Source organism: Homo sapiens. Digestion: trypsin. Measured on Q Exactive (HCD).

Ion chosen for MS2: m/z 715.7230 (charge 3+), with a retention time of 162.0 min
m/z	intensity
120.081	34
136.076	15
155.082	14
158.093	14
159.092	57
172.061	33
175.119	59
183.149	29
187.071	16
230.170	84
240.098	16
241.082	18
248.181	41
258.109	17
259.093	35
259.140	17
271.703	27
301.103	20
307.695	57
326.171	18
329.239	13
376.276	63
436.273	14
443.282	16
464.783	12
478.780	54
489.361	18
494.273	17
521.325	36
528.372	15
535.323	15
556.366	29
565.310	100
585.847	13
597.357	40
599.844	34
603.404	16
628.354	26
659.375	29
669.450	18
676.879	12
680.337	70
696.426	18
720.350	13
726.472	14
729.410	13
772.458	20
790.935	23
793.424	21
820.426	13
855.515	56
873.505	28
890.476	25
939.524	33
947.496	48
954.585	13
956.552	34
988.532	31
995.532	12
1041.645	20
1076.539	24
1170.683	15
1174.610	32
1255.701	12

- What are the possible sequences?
  1) [+229.1629]-IRDVWGIEGPIDAAFTR - 0.99

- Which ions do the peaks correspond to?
  175.119 is y1, 494.273 is y4, 565.310 is y5, 680.337 is y6, 793.424 is y7, 890.476 is y8, 947.496 is y9, 1076.539 is y10, 307.695 is b3 2+, 956.552 is b6, 478.780 is b6 2+, 535.323 is b7 2+, 599.844 is b8 2+, 1255.701 is b9, 628.354 is b9 2+, 676.879 is b10 2+, 790.935 is b12 2+, 158.093 is y1-NH3, 259.140 is y2-NH3, 597.357 is b3-NH3, 696.426 is b4-NH3, 939.524 is b6-NH3, 155.082 is int. GP, 187.071 is int. EG, 258.109 is int. DAA, 326.171 is int. PID, 120.081 is immonium F, 159.092 is immonium W, 230.170 is cleaved tag